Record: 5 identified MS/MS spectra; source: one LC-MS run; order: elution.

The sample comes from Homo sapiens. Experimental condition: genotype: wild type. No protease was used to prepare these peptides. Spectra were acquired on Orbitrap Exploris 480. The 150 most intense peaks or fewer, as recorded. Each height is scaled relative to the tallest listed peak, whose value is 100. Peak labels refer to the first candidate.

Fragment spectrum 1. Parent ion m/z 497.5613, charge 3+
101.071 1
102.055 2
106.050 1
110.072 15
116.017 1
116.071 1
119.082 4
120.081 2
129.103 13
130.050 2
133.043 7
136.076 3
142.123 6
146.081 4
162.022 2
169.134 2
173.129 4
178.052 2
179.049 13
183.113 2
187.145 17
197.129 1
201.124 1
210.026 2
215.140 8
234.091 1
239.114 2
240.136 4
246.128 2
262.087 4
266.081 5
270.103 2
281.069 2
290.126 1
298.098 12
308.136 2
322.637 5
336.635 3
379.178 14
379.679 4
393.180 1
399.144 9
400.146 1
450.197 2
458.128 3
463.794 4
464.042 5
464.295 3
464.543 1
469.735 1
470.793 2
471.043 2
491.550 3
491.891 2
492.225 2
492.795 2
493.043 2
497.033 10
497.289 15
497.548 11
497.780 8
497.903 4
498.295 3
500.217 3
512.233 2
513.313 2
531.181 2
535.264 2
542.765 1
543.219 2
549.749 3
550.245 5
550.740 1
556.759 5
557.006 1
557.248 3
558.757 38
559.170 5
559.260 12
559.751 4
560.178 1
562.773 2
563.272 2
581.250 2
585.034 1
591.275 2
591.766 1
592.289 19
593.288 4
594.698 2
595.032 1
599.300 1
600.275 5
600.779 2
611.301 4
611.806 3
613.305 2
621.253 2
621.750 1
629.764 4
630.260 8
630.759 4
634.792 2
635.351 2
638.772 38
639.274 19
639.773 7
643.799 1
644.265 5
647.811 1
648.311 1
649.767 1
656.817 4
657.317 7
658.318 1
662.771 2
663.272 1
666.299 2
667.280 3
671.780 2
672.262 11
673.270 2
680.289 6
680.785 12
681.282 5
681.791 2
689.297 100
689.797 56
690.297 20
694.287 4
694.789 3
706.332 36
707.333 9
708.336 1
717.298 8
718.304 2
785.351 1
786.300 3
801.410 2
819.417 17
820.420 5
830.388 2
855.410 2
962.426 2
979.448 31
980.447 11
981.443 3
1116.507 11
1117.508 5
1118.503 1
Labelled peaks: 179.05: y1, 266.08: y2, 535.26: y4, 592.29: y5, 706.33: y6, 819.42: y7, 979.45: y8, 1116.51: y9, 558.76: y9^2, 638.77: y10^2, 689.30: y11^2, 215.14: b2, 512.23: b4, 672.26: b5, 336.64: b5^2, 785.35: b6, 393.18: b6^2, 450.20: b7^2, 556.76: b9^2, 613.31: b10^2, 656.82: b11^2, 801.41: y7-H2O, 962.43: y8-NH3, 549.75: y9-H2O^2, 550.25: y9-NH3^2, 629.76: y10-H2O^2, 630.26: y10-NH3^2, 680.29: y11-H2O^2, 680.79: y11-NH3^2, 197.13: b2-H2O, 647.81: b11-H2O^2, 648.31: b11-NH3^2, 187.15: a2, 644.27: a5, 491.89: p-NH3^3, 173.13: LS-CO internal, 183.11: LS-H2O internal, 201.12: LS internal, 234.09: TC(cam)-CO internal, 262.09: TC(cam) internal, 270.10: C(cam)H-CO internal, 298.10: C(cam)H internal, 399.14: TC(cam)H internal, 458.13: C(cam)HC(cam) internal, 110.07: immonium H, 133.04: immonium C(cam), 400.15: TC(cam)H internal 13C, 492.23: p-NH3^3 13C, 559.26: y9^2 13C, 593.29: y5 13C, 630.76: y10-NH3^2 13C, 639.27: y10^2 13C, 639.77: y10^2 13C2, 673.27: b5 13C, 681.28: y11-NH3^2 13C, 689.80: y11^2 13C, 690.30: y11^2 13C2, 707.33: y6 13C, 708.34: y6 13C2, 820.42: y7 13C, 980.45: y8 13C, 981.44: y8 13C2, 1117.51: y9 13C, 1118.50: y9 13C2
Possible peptides:
* ITC(cam)HC(cam)INGRLSC(cam) (secure, 99%)
Chemical formula: C58H99N21O19S3 | Mass error: +2.2 ppm

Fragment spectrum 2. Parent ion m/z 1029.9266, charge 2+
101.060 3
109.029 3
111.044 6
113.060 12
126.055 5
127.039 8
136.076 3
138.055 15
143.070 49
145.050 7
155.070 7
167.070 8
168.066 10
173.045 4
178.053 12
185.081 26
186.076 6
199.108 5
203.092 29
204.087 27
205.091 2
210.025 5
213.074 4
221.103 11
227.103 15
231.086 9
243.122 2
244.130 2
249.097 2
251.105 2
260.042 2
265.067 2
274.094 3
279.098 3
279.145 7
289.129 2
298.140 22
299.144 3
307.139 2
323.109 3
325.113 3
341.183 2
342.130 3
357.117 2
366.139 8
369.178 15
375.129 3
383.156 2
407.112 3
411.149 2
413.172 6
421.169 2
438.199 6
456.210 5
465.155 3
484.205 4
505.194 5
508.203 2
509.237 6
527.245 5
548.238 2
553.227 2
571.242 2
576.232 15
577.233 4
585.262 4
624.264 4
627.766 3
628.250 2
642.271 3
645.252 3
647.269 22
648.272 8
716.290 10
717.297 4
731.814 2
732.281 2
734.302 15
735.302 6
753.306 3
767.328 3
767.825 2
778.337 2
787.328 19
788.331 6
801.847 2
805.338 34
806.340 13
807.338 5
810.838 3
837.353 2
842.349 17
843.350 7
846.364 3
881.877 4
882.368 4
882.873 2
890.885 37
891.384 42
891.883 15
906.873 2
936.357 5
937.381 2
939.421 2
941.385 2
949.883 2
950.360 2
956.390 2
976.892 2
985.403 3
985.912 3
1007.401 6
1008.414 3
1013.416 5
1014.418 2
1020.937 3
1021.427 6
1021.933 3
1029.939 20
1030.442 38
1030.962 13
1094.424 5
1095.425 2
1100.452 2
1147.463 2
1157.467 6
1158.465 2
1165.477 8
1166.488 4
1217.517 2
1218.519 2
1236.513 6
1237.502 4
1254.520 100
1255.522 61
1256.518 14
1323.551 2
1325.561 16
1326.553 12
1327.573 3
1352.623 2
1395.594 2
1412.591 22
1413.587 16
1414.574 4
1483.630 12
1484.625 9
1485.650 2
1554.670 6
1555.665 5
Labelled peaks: 585.26: y6, 842.35: y8, 956.39: y9, 1013.42: y10, 1100.45: y11, 1157.47: y12, 1254.52: y13, 627.77: y13^2, 1325.56: y14, 1412.59: y15, 1483.63: y16, 1554.67: y17, 890.89: y19^2, 279.10: b2, 505.19: b4, 576.23: b5, 647.27: b6, 734.30: b7, 805.34: b8, 1217.52: b13, 949.88: b19^2, 985.40: b20^2, 1236.51: y13-H2O, 881.88: y19-H2O^2, 716.29: b7-H2O, 787.33: b8-H2O, 976.89: b20-NH3^2, 251.11: a2, 548.24: a5, 199.11: PE-CO internal, 227.10: PE internal, 298.14: PEA internal, 342.13: DPE internal, 369.18: PEAA internal, 456.21: PEAAS internal, 527.25: PEAASA internal, 136.08: immonium Y, 299.14: PEA internal 13C, 577.23: b5 13C, 648.27: b6 13C, 717.30: b7-H2O 13C, 735.30: b7 13C, 788.33: b8-H2O 13C, 806.34: b8 13C, 807.34: b8 13C2, 843.35: y8 13C, 891.38: y19^2 13C, 891.88: y19^2 13C2, 985.91: b20^2 13C, 1014.42: y10 13C, 1158.47: y12 13C, 1218.52: b13 13C, 1255.52: y13 13C, 1256.52: y13 13C2, 1326.55: y14 13C, 1413.59: y15 13C, 1484.63: y16 13C, 1555.67: y17 13C
Possible peptides:
* YDPEAASAPGSGNPC(cam)HEASAA (secure, 99%)
Chemical formula: C84H123N25O34S | Mass error: +0.1 ppm

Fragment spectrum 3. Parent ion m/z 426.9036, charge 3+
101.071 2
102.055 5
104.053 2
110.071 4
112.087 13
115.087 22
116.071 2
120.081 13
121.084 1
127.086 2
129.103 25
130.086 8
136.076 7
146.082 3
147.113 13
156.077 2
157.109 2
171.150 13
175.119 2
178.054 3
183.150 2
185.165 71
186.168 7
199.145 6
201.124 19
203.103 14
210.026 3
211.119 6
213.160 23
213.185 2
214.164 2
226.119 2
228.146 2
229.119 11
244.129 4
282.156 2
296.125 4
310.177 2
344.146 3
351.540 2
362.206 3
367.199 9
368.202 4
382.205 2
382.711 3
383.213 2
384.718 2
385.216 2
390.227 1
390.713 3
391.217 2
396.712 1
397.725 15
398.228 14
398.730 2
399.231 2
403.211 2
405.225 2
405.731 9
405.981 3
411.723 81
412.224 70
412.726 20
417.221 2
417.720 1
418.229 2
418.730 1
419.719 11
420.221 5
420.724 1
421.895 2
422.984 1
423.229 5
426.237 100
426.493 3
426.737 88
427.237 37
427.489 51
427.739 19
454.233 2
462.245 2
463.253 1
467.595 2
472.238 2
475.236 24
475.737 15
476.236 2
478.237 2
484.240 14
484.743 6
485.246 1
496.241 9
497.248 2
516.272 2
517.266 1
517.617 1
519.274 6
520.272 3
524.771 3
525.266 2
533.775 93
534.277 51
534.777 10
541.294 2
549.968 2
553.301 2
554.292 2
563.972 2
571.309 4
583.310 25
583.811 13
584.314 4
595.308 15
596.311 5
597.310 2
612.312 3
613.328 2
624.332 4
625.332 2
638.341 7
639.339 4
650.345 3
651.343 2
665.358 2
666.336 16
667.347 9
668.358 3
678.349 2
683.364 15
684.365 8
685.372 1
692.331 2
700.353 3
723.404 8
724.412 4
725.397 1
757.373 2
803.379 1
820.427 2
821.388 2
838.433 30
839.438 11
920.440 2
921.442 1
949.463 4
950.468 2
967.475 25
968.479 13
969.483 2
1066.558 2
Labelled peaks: 147.11: y1, 310.18: y2, 367.20: y3, 496.24: y4, 595.31: y5, 723.40: y6, 362.21: y6^2, 838.43: y7, 419.72: y7^2, 967.48: y8, 484.24: y8^2, 533.78: y9^2, 583.31: y10^2, 213.16: b2, 129.10: y1-H2O, 130.09: y1-NH3, 820.43: y7-H2O, 949.46: y8-H2O, 475.24: y8-H2O^2, 524.77: y9-H2O^2, 525.27: y9-NH3^2, 185.17: a2, 171.15: VV-CO internal, 199.15: VV internal, 201.12: VE-CO internal, 229.12: VE internal, 244.13: DK internal, 344.15: VED internal, 472.24: VEDK internal, 102.06: immonium E, 136.08: immonium Y, 186.17: a2 13C, 214.16: b2 13C, 368.20: y3 13C, 420.22: y7^2 13C, 420.72: y7^2 13C2, 475.74: y8-H2O^2 13C, 476.24: y8-H2O^2 13C2, 484.74: y8^2 13C, 485.25: y8^2 13C2, 497.25: y4 13C, 534.28: y9^2 13C, 534.78: y9^2 13C2, 583.81: y10^2 13C, 584.31: y10^2 13C2, 596.31: y5 13C, 597.31: y5 13C2, 724.41: y6 13C, 839.44: y7 13C, 950.47: y8-H2O 13C, 968.48: y8 13C, 969.48: y8 13C2
Possible peptides:
* LVVEDKVEGYK (secure, 99%)
Chemical formula: C58H95N13O19 | Mass error: +1.8 ppm

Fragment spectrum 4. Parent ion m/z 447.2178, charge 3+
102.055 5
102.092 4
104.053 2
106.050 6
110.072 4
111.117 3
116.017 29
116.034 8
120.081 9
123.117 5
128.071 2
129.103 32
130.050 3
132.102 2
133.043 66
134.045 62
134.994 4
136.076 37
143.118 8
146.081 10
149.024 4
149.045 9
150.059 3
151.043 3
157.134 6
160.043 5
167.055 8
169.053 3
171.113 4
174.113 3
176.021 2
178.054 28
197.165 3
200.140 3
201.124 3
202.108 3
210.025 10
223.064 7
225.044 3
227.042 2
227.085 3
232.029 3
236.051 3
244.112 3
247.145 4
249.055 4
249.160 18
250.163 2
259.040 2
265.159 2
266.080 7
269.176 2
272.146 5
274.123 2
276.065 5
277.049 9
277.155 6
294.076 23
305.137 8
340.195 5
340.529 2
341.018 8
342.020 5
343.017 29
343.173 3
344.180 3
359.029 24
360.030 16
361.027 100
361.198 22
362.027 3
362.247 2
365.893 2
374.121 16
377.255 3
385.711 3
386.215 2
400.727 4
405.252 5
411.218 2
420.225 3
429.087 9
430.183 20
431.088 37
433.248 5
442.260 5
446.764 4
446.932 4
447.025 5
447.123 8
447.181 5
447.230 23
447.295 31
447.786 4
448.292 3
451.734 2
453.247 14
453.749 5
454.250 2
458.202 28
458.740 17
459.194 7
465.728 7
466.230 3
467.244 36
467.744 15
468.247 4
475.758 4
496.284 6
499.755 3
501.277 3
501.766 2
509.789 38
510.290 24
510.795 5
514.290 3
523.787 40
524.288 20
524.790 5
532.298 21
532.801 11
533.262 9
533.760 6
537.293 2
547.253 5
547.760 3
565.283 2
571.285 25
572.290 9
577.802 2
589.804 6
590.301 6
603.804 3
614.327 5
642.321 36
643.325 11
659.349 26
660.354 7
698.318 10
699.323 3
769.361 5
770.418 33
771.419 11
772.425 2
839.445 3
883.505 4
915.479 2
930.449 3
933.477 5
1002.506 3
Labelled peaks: 294.08: y2, 698.32: y5, 769.36: y6, 343.17: b3, 458.20: b4, 571.29: b5, 642.32: b6, 770.42: b7, 385.71: b7^2, 933.48: b8, 467.24: b8^2, 523.79: b9^2, 603.80: b10^2, 116.03: y1-H2O, 276.07: y2-H2O, 915.48: b8-H2O, 614.33: a6, 405.25: KYI internal, 565.28: KYIC(cam) internal, 133.04: immonium C(cam), 136.08: immonium Y, 386.22: b7^2 13C, 467.74: b8^2 13C, 468.25: b8^2 13C2, 524.29: b9^2 13C, 524.79: b9^2 13C2, 572.29: b5 13C, 643.33: b6 13C, 699.32: y5 13C, 771.42: b7 13C, 772.43: b7 13C2
Possible peptides:
* DRADLAKYIC(cam)D (secure, 99%)
Chemical formula: C56H90N16O20S | Mass error: +5.8 ppm

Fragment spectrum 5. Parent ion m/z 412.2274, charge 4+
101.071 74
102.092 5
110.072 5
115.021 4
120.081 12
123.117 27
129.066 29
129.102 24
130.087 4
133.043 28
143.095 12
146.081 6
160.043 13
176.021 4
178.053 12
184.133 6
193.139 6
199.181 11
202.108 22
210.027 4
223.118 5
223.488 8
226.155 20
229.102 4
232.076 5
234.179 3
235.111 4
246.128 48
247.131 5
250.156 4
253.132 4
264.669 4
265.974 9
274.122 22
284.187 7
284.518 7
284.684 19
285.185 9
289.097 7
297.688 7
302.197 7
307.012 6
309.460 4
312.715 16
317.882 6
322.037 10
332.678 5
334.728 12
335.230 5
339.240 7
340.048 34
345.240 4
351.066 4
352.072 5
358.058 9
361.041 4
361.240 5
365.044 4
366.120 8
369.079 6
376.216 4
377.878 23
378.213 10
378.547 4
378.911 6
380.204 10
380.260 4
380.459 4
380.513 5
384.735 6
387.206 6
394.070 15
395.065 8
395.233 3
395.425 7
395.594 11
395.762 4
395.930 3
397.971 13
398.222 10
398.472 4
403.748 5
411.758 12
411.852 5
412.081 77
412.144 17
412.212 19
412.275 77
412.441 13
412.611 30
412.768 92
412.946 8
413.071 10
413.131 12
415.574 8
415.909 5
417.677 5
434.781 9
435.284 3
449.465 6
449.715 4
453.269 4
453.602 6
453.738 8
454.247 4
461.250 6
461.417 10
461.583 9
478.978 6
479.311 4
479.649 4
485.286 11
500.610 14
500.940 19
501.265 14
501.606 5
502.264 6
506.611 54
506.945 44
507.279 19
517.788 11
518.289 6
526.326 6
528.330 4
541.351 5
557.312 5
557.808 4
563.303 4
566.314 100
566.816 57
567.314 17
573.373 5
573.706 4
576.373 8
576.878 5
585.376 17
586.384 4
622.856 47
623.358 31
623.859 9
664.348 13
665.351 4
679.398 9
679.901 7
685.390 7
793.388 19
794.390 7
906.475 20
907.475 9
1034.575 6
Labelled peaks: 563.30: y4, 664.35: y5, 332.68: y5^2, 793.39: y6, 906.48: y7, 453.74: y7^2, 1034.58: y8, 517.79: y8^2, 566.31: y9^2, 377.88: y9^3, 622.86: y10^2, 415.57: y10^3, 679.40: y11^2, 453.27: y11^3, 506.61: y12^3, 397.97: y13^4, 129.07: b2, 289.10: b3, 129.10: y1-H2O, 130.09: y1-NH3, 557.31: y9-H2O^2, 101.07: a2, 339.24: LPK internal, 387.21: C(cam)LL internal, 133.04: immonium C(cam), 378.21: y9^3 13C, 378.55: y9^3 13C2, 398.22: y13^4 13C, 398.47: y13^4 13C2, 415.91: y10^3 13C, 453.60: y11^3 13C, 506.95: y12^3 13C, 507.28: y12^3 13C2, 518.29: y8^2 13C, 566.82: y9^2 13C, 567.31: y9^2 13C2, 623.36: y10^2 13C, 623.86: y10^2 13C2, 665.35: y5 13C, 679.90: y11^2 13C, 794.39: y6 13C, 907.48: y7 13C
Possible peptides:
* GAC(cam)LLPKIETMREK (secure, 99%)
Chemical formula: C70H124N20O21S2 | Mass error: +6.9 ppm